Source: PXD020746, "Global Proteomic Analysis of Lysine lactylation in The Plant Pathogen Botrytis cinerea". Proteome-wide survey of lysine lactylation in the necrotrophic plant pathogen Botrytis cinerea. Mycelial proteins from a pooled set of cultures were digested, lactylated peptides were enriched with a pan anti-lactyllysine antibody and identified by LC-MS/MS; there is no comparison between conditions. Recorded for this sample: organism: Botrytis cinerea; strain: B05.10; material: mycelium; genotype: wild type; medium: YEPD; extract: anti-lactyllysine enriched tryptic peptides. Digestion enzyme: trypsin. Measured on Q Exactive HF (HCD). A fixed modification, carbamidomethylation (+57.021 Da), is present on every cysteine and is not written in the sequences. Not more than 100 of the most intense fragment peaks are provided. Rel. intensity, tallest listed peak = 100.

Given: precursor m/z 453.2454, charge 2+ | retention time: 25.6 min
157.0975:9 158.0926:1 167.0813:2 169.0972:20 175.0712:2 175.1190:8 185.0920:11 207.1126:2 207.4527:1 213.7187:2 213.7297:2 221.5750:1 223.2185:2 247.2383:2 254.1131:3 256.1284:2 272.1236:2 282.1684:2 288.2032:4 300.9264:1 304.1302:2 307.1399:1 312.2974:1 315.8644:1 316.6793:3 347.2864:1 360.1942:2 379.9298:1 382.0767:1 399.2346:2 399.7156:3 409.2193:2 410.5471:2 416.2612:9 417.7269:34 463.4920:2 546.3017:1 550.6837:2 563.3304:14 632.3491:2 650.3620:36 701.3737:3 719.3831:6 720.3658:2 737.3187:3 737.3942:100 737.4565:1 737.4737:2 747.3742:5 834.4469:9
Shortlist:
  APSSFQIR (confidence 99%)
PTMs: none
Theoretical neutral mass: 904.4767 Da
Precursor mass error: -0.5 ppm
Bonds covered: 7 of 7
Assigned peaks: 737.3942 y6 | 650.3620 y5 | 417.7269 y7^2+ | 169.0972 b2 | 563.3304 y4 | 185.0920 int. PS | 834.4469 y7 | 157.0975 int. PS-CO | 416.2612 y3 | 175.1190 y1 | 719.3831 y6-H2O | 288.2032 y2 | 254.1131 int. PSS-H2O | 316.6793 y5-H2O^2+ | 632.3491 y5-H2O | 282.1684 y4^2+ | 256.1284 b3 | 720.3658 y6-NH3 | 167.0813 int. PS-H2O | 175.0712 int. SS | 360.1942 y6-H2O^2+ | 399.2346 y3-NH3 | 272.1236 int. PSS | 158.0926 y1-NH3 | 546.3017 y4-NH3